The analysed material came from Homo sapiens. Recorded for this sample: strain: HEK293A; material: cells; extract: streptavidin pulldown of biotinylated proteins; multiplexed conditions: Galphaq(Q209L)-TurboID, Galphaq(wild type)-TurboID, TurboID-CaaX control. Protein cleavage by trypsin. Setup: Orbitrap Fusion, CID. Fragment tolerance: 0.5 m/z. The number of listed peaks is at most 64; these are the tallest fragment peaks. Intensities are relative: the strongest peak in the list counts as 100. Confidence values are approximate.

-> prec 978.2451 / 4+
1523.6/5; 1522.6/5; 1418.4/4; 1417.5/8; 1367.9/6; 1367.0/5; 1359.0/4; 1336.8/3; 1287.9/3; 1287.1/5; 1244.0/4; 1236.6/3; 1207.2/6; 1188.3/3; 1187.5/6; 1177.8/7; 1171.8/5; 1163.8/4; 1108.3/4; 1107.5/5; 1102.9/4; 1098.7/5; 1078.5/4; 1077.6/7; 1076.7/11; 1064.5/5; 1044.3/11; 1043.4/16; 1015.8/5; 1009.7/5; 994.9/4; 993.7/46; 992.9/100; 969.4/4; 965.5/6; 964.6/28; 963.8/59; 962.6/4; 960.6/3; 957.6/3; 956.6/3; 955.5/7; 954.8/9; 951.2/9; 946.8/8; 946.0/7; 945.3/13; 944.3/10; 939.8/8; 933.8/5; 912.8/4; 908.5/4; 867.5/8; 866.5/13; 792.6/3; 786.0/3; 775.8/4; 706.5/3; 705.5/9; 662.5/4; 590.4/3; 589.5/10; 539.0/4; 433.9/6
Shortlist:
1. [TMTpro]-ITSVSTGNLC[Carbamidomethyl]TEEQ[Deamidated]TPPPRPEAYPIPTQTYTR, long shot
2. [TMTpro]-ITSVSTGNLC[Carbamidomethyl]TEEQTPPPRPEAYPIPTQ[Deamidated]TYTR, long shot
Neutral mass: 3908.951 Da
Interpreted peaks under the best match: y7++ (433.9), y9++ (539.0), b4 (705.5), b4 iso1 (706.5), b5 (792.6), y7 (866.5), y7 iso1 (867.5), y16++ (944.3), y8-NH3 (962.6), y17++ (992.9), y18++ (1043.4), b8 (1064.5), y9 (1076.7), y9 iso1 (1077.6), b9 (1177.8), b23++ (1417.5)